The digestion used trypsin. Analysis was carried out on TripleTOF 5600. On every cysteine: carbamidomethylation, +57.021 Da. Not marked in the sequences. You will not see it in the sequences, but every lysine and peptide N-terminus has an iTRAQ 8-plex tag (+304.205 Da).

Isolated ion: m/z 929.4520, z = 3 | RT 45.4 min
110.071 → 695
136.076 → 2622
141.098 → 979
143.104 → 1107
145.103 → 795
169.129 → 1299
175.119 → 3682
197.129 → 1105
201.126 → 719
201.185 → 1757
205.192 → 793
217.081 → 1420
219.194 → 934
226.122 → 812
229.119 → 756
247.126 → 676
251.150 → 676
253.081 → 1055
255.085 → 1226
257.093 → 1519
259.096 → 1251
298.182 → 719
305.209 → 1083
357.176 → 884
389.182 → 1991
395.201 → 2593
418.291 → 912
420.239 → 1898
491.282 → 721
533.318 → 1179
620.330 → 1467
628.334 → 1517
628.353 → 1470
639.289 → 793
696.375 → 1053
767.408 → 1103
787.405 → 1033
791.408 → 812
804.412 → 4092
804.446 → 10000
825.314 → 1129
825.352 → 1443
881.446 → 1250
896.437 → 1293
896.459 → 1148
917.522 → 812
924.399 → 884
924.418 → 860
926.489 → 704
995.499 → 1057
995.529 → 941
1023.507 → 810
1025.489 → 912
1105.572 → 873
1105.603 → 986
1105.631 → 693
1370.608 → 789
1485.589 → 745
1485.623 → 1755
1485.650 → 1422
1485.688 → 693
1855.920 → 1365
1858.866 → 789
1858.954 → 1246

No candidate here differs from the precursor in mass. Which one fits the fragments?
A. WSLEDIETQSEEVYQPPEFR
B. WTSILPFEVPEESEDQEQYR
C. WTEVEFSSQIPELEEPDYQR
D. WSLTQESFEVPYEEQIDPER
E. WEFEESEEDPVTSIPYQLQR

WEFEESEEDPVTSIPYQLQR, candidate E. b and y ions that find a matching peak: 2 for A, 1 for B, 1 for C, 1 for D and 11 for E.

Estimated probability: 99%
Peak labels:
175.119 y1
804.446 y6
917.522 y7
1105.603 y9
881.446 y15++
620.330 b2
767.408 b3
896.437 b4
1025.489 b5
1370.608 b8
1485.623 b9
787.405 y6-NH3
389.182 int. PYQ
136.076 imm Y